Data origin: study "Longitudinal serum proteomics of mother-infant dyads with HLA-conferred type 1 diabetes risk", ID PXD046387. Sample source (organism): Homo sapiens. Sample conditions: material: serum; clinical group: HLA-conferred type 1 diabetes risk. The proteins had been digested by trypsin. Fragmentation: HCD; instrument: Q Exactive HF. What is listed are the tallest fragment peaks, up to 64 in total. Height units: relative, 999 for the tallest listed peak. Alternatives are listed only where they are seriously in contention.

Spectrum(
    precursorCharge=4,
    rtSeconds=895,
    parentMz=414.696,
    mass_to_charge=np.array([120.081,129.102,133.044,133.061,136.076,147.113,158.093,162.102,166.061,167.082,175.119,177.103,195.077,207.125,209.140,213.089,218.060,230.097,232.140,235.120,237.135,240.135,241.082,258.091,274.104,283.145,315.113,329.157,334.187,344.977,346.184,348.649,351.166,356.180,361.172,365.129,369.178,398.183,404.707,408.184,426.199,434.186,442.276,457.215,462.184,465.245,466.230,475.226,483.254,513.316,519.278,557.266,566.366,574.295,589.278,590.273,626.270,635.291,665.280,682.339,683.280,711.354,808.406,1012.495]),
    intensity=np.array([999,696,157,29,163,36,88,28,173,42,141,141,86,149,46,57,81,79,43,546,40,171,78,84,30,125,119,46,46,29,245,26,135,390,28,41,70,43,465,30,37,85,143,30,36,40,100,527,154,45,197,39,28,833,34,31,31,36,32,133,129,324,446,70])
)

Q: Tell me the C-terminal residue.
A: R = arginine.

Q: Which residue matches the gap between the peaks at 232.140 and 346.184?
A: Taking the difference yields 114.044, in agreement with asparagine (N), residue mass 114.043.

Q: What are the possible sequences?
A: EEKPC[Carbamidomethyl]GFPHVENGR (confidence 99%)

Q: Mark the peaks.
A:
imm. F: 120.081
imm. C(cam): 133.044
y(1)-NH3: 158.093
y(1): 175.119
internal-PH-CO: 207.125
internal-HV-CO: 209.140
internal-C[Carbamidomethyl]G: 218.060
internal-PC[Carbamidomethyl]-CO: 230.097
y(2): 232.140
internal-PH: 235.120
internal-HV: 237.135
b(2)-H2O: 241.082
internal-PC[Carbamidomethyl]: 258.091
internal-PC[Carbamidomethyl]G: 315.113
y(3)-NH3: 329.157
internal-PHV: 334.187
y(3): 346.184
y(6) 2+: 356.180
internal-C[Carbamidomethyl]GF: 365.129
b(3)-H2O: 369.178
y(7) 2+: 404.707
y(4)-H2O: 457.215
internal-PC[Carbamidomethyl]GF: 462.184
b(4)-H2O: 466.230
y(4): 475.226
y(5)-NH3: 557.266
y(5): 574.295
y(11) 2+: 635.291
b(6)-H2O: 683.280
y(6): 711.354
y(7): 808.406
y(9): 1012.495

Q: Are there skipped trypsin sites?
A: No missed sites.

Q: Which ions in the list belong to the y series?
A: y1, y2, y3, y4, y5, y6, y7, y9 and y11.